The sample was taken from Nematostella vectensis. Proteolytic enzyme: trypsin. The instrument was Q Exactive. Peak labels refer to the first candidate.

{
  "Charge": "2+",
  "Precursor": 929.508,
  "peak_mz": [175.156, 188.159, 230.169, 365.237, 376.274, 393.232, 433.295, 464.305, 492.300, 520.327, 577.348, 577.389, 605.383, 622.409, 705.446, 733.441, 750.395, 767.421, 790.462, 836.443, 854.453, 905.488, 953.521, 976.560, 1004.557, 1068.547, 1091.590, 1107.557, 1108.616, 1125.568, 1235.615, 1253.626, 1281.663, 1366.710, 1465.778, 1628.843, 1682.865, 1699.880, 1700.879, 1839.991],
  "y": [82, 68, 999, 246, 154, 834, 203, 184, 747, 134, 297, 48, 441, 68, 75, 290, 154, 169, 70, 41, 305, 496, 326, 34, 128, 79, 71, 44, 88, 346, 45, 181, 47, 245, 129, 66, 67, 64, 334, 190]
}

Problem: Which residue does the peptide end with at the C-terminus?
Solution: K = lysine.

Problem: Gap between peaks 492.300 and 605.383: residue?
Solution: The distance between the peaks is 113.083, which fits the residue mass of leucine or isoleucine (L/I), 113.084.

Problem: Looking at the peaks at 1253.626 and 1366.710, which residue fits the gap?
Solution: They sit 113.084 apart, and that matches leucine or isoleucine (L/I) (residue mass 113.084).

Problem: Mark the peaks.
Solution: 376.274 y1 +K[TMT6plex], 433.295 y2 +G, 520.327 y3 +S, 577.348 y4 +G, 767.421 y5 +W[Trp->Kynurenin], 854.453 y6 +S, 953.521 y7 +V, 1068.547 y8 +D, 1125.568 y9 +G, 1253.626 y10 +Q, 1366.710 y11 +L, 1465.778 y12 +V, 393.232 b1 +[TMT6plex]-Y, 492.300 b2 +V, 605.383 b3 +L, 733.441 b4 +Q, 790.462 b5 +G, 905.488 b6 +D, 1004.557 b7 +V, 1091.590 b8 +S, 1281.663 b9 +W[Trp->Kynurenin], 750.395 y5-NH3, 836.443 y6-H2O, 1107.557 y9-H2O, 1235.615 y10-H2O, 365.237 a1, 464.305 a2, 577.389 a3, 705.446 a4, 976.560 a7, 230.169 cleaved tag

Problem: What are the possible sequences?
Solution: [TMT6plex]-YVLQGDVSW[Trp->Kynurenin]GSGK[TMT6plex] (0.90)

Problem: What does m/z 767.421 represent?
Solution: That's y5 at m/z 767.421, in other words the last 5 residues (WGSGK), charge 1+.

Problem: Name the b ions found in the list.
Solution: b1, b2, b3, b4, b5, b6, b7, b8 and b9.

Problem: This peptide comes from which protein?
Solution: Trypsin-containing gene product B (trypsinB, A0A1T4JH32), residues 309 to 321.

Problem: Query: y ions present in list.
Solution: y1, y2, y3, y4, y5, y6, y7, y8, y9, y10, y11 and y12.